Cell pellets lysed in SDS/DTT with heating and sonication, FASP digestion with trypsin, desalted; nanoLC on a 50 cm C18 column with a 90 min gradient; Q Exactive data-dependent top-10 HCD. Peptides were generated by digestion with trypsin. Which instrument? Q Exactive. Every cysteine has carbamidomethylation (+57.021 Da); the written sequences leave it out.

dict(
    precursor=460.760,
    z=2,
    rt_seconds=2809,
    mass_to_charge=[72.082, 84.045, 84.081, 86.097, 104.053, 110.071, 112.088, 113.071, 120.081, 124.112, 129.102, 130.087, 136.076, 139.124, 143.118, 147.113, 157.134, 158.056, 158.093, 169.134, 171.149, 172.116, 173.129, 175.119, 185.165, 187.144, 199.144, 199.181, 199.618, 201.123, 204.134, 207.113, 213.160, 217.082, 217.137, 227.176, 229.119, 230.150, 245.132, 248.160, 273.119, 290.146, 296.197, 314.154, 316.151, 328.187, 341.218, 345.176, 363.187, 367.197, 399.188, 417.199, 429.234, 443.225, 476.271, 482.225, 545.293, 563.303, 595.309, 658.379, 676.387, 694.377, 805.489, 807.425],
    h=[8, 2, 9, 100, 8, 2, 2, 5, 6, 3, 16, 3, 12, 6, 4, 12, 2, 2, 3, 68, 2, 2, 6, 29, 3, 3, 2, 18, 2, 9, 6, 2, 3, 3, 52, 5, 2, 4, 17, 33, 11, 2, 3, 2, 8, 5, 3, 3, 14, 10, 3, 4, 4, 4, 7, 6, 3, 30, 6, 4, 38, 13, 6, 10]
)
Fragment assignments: 147.113 (y1), 363.187 (y3), 476.271 (y4), 676.387 (y6), 245.132 (b2), 129.102 (y1-H2O), 130.087 (y1-NH3), 345.176 (y3-H2O), 658.379 (y6-H2O), 314.154 (b3-H2O), 217.137 (a2), 84.081 (imm(K-NH3)), 86.097 (imm(L/I)), 104.053 (imm(M))
Putative IDs:
  MLSLITDK (low, 60%)
  none of these (low, 40%)
Likely interfering peptide: IIVLDYGK (2+), giving 204.134 (y2), 227.176 (b2), 367.197 (y3), 482.225 (y4), 595.309 (y5), 694.377 (y6)